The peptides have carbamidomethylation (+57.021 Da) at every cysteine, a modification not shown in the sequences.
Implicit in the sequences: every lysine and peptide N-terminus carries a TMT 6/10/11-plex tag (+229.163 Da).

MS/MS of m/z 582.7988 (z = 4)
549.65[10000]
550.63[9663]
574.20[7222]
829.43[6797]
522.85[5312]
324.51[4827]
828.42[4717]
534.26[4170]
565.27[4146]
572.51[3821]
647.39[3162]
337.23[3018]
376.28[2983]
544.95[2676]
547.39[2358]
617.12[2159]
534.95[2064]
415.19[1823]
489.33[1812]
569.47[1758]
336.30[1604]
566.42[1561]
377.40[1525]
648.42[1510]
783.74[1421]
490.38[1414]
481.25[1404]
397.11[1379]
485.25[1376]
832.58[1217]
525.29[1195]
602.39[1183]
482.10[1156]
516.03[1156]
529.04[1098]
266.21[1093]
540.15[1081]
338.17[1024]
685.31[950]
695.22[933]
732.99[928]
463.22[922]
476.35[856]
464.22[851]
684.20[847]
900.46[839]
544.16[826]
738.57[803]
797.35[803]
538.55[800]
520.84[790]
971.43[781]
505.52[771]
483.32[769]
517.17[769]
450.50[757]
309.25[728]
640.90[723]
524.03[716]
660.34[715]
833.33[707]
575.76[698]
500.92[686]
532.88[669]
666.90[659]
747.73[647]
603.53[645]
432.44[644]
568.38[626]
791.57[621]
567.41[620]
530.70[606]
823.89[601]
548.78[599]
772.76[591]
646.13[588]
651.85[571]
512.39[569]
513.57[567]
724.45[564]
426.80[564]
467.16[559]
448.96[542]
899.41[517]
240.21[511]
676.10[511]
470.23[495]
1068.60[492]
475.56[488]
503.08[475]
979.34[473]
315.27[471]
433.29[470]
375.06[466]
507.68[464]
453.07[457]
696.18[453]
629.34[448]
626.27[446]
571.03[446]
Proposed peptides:
* DAPIS[Phospho]PASIASSSSTPSSK [0.98]
Modifications: phosphorylation on S5 | Precursor error: -0.1 ppm | Backbone bonds with an ion: 6 of 18 | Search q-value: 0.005 | Protein match: Transducin-like enhancer protein 4 (TLE4, Q04727) | Residues: 288-306 | Organism: Homo sapiens | Measured neutral mass: 2327.166 Da | Order not shown by the fragments: D1-I4, S5-S8, I9-A10, S11-T15, P16-S17
Ions assigned: 324.51 -> y4²⁺ | 376.28 -> y1 | 463.22 -> y2 | 485.25 -> a3 | 548.78 -> y9²⁺ | 572.51 -> b9-H2O²⁺ | 617.12 -> b10²⁺ | 626.27 -> b4 | 629.34 -> y4-H2O | 640.90 -> y11²⁺ | 647.39 -> y4 | 648.42 -> y4 isotope | 738.57 -> b13-H2O²⁺ | 832.58 -> b15-H2O²⁺

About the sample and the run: Derived from Homo sapiens. Recorded for this sample: strain: HEK293T; material: cells; extract: phosphopeptide enrichment (Fe-NTA); fraction: 5. Proteins were digested with trypsin. Fragmentation was carried out by CID, with Orbitrap Fusion Lumos as the instrument. Fragment m/z values are accurate only to about 0.5.